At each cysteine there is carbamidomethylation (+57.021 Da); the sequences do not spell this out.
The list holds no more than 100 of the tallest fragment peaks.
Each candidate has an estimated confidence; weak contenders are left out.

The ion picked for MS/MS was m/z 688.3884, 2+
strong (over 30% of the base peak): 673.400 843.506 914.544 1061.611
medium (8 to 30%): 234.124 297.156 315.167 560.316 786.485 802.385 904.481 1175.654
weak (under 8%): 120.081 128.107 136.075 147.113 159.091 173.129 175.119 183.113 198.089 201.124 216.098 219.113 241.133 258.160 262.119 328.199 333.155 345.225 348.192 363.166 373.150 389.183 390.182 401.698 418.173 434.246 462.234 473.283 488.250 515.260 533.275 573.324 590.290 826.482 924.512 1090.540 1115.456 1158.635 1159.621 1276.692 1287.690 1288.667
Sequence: VTNFAGIISQGLR
How sure: very strong
Chemical formula: C61H102N18O18 | Bonds covered: 11 of 12 | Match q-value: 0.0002 | Protein match: Poly [ADP-ribose] polymerase (LOC113495048, A0A7E5VMM1) | Position in protein: 857-869 | Observed mass: 1374.762 Da | Order taken from the database: G11-L12
Fragment annotation:
175.119	y1
345.225	y3
473.283	y4
560.316	y5
673.400	y6
786.485	y7
843.506	y8
914.544	y9
1061.611	y10
1175.654	y11
1276.692	y12
201.124	b2
315.167	b3
462.234	b4
533.275	b5
590.290	b6
328.199	y3-NH3
826.482	y8-NH3
1158.635	y11-NH3
183.113	b2-H2O
297.156	b3-H2O
515.260	b5-H2O
173.129	a2
198.089	int TN-H2O
216.098	int TN
219.113	int FA
234.124	int NF-CO
262.119	int NF
333.155	int NFA
363.166	int TNF
120.081	imm(F)

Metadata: Species listed for the study: Spodoptera frugiperda and Trichoplusia ni. Recorded for this sample: strain: High Five; material: cells; extract: tryptic peptides, high pH reversed-phase prefractionated; method: MaxQuant Andromeda peak list, HCD FTMS. Enzyme used for proteolysis: trypsin. Where isotope peaks gave a fragment's charge, it was converted to its singly charged m/z.